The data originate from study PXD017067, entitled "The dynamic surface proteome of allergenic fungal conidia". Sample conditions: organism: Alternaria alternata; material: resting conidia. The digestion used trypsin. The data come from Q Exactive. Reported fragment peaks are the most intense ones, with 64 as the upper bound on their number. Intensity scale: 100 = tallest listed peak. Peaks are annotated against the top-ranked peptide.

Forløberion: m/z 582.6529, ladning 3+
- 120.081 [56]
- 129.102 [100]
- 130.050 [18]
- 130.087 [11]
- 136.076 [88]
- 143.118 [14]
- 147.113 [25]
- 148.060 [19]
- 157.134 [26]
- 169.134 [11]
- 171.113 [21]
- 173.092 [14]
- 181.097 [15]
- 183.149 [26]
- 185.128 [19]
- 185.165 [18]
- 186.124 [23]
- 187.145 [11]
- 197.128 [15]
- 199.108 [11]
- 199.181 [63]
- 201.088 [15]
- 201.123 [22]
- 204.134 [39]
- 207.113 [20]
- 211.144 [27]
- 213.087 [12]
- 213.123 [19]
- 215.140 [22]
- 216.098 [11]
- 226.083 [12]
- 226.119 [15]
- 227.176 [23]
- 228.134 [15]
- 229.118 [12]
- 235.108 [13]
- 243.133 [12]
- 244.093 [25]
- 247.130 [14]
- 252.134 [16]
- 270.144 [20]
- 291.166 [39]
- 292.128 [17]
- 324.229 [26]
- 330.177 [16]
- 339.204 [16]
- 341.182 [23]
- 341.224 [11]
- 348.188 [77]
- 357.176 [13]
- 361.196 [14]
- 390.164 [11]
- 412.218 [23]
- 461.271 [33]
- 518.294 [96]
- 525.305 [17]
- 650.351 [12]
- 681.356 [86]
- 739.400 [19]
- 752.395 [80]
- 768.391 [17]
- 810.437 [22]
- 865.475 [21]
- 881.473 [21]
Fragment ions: y1 (147.11), y2 (204.13), y3 (291.17), y4 (348.19), y5 (461.27), y6 (518.29), y7 (681.36), y7²⁺ (341.18), y8 (752.40), y9 (865.48), b2 (227.18), b7 (739.40), b8 (810.44), b9 (881.47), y1-H2O (129.10), y1-NH3 (130.09), y2-H2O (186.12), y4-H2O (330.18), b6-H2O (650.35), a2 (199.18), internal GL-CO (143.12), internal AI-CO (157.13), internal GL (171.11), internal TA (173.09), internal PT-H2O (181.10), internal AI (185.13), internal PT (199.11), internal AY-CO (207.11), internal NE-CO (216.10), internal NE-H2O (226.08), internal IN (228.13), internal AY (235.11), internal NE (244.09), internal PTA-H2O (252.13), internal PTA (270.14), internal AYG (292.13), internal INE (357.18), internal PTAAA (412.22), internal PTAAAI (525.31), imm(Y) (136.08)
Sequence: IINEPTAAAIAYGLGSGK
Estimated confidence: confident, 99%
Elemental formula: C78H128N20O25 | Calculated monoisotopic mass: 1744.9359 Da | Error: +0.5 ppm | Matched intensity: 74% | Bond coverage: 12 of 17 | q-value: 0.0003